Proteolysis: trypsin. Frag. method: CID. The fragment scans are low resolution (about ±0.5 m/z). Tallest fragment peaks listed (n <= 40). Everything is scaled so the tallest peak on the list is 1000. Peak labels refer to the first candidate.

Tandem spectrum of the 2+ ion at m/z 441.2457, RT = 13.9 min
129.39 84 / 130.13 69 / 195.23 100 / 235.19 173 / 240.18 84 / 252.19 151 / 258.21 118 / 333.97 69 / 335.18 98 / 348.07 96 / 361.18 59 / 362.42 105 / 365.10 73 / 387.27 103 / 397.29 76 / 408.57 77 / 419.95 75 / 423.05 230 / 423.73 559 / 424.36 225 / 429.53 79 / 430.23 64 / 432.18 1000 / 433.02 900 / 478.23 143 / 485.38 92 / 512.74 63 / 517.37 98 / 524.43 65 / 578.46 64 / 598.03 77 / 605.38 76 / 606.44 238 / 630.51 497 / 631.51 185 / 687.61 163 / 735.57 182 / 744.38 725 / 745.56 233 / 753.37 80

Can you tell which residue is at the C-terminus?
K (lysine).

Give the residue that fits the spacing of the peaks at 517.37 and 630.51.
The residue matching the gap of 113.14 is leucine or isoleucine (L/I), residue mass 113.08.

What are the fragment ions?
m/z 517.37: y4
m/z 630.51: y5 +L
m/z 744.38: y6 +N
m/z 252.19: b2 +HN
m/z 365.10: b3 +L
m/z 478.23: b4 +L
m/z 606.44: b5 +Q
m/z 735.57: b6 +E
m/z 130.13: y1-17
m/z 258.21: y2-18
m/z 387.27: y3-17
m/z 235.19: b2-17
m/z 348.07: b3-17
m/z 578.46: a5
m/z 432.18: prec-18^2+
m/z 631.51: y5 iso1
m/z 745.56: y6 iso1

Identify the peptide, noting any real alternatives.
HNLLQEK (firm)

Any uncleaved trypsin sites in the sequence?
No missed cleavages.

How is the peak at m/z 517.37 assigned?
m/z 517.37 is y4: the last 4 residues (LQEK), charge 1+.